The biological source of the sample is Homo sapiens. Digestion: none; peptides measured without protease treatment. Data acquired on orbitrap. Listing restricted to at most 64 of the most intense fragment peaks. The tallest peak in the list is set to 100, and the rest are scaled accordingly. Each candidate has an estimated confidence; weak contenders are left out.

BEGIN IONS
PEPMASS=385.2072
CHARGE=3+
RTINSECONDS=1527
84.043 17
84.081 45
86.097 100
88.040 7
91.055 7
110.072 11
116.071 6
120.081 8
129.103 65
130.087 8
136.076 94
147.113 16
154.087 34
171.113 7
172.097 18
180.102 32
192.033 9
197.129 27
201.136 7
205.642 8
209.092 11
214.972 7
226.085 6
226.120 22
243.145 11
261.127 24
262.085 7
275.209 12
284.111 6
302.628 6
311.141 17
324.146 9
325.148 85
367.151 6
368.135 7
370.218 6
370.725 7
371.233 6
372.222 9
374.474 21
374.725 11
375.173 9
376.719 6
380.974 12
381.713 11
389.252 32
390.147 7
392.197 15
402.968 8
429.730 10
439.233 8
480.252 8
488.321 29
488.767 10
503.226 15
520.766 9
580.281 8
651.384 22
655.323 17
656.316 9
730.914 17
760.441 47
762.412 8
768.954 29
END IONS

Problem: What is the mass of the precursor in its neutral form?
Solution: (m/z − 1.00728) × 3 = 1152.600 Da.

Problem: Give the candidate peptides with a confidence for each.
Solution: LM[Oxidation]NQYVNKK [99%]

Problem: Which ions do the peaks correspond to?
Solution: 84.043 is immonium Q-NH3, 84.081 is immonium K-NH3, 86.097 is immonium L/I, 129.103 is y1-H2O, 130.087 is y1-NH3, 136.076 is immonium Y, 147.113 is y1, 197.129 is b2-CH4SO, 261.127 is b2, 275.209 is y2, 372.222 is y3-NH3, 375.173 is b3, 381.713 is y6-NH3++, 389.252 is y3, 390.147 is internal M[Oxidation]NQ, 439.233 is b4-CH4SO, 488.321 is y4, 488.767 is y8-CH4SO++, 503.226 is b4, 520.766 is y8++, 651.384 is y5, 762.412 is y6-NH3

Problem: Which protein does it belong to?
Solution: Ras-related protein Rab-7a (RAB7A, P51149), residues 24 to 32.

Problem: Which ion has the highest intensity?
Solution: m/z 86.097: immonium L/I, the immonium ion of leucine or isoleucine.

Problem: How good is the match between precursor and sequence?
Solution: The expected m/z is 385.2060, making the error +3.2 ppm.